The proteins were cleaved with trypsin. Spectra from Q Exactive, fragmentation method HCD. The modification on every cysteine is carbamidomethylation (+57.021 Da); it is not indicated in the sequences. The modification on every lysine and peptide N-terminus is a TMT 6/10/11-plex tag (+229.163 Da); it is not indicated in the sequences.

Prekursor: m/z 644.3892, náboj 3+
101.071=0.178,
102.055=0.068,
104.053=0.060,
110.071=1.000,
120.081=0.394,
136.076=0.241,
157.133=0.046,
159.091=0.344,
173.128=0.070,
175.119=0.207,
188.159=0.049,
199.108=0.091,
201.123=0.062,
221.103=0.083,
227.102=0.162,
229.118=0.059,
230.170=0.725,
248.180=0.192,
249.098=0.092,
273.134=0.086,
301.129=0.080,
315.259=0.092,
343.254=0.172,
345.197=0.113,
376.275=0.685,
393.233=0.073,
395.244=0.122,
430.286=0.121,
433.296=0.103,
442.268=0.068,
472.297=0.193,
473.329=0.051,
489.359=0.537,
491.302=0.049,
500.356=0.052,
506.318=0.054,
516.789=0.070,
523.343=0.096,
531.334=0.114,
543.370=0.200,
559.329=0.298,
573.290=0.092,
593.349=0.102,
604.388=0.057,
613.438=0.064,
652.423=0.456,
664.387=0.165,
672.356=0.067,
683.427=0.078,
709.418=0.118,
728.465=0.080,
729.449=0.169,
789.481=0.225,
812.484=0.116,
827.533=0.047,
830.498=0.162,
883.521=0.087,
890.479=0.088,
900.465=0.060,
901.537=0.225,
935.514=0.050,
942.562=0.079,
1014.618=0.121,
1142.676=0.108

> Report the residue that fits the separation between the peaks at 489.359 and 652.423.
The gap equals 163.064 and corresponds to tyrosine (Y), which has a residue mass of 163.063.

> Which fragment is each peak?
376.28 y1
489.36 y2
652.42 y3
789.48 y4
395.24 y4^2
343.25 b1
430.29 b2
543.37 b3
729.45 b4
830.50 b5
901.54 b6
1014.62 b7
1142.68 b8
593.35 y8-17^2
812.48 b5-18
883.52 b6-18
315.26 a1
173.13 SI-28 internal
201.12 SI internal
273.13 HY-28 internal
301.13 HY internal
101.07 Q immonium
110.07 H immonium
136.08 Y immonium
159.09 W immonium
230.17 tag ion

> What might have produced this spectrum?
ISIWTALQHYIK
Est. probability: 0.99
Also possible: none

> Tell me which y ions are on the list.
y1, y2, y3 and y4.

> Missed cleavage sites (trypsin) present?
Zero missed sites.